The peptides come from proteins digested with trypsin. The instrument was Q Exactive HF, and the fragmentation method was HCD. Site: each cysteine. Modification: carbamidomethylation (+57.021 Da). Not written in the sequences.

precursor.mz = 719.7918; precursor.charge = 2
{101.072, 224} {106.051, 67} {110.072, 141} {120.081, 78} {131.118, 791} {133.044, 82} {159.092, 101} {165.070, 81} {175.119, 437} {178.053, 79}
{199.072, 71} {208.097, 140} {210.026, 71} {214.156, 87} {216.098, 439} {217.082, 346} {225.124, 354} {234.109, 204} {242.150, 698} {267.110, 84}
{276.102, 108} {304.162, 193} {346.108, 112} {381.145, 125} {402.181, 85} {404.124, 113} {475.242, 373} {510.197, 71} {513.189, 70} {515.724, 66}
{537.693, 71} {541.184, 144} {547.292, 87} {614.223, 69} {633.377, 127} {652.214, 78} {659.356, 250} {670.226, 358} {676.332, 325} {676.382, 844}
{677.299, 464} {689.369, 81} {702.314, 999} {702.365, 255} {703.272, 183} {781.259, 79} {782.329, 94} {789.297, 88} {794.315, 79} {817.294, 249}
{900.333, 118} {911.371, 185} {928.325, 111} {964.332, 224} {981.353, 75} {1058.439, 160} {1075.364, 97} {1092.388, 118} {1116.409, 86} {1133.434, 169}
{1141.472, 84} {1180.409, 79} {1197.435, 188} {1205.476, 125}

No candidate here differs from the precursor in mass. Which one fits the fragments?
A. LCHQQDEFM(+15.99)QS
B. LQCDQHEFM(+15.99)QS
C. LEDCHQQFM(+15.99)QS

The answer is B. Matched b and y ions stand at 8 for A, 11 for B and 6 for C.

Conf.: near certain
Peak identities:
y1: 106.051
y2: 234.109
y3: 381.145
y6: 794.315
y9: 1197.435
b2: 242.150
b3: 402.181
b6: 782.329
b7: 911.371
b8: 1058.439
b9: 1205.476
y2-H2O: 216.098
y2-NH3: 217.082
y9-CH4SO: 1133.434
y9-NH3: 1180.409
b2-NH3: 225.124
b9-CH4SO: 1141.472
a2: 214.156
int(QCD): 404.124
int(DQHE): 510.197
int(CDQH): 541.184
imm Q: 101.072
imm H: 110.072
imm F: 120.081
imm C(cam): 133.044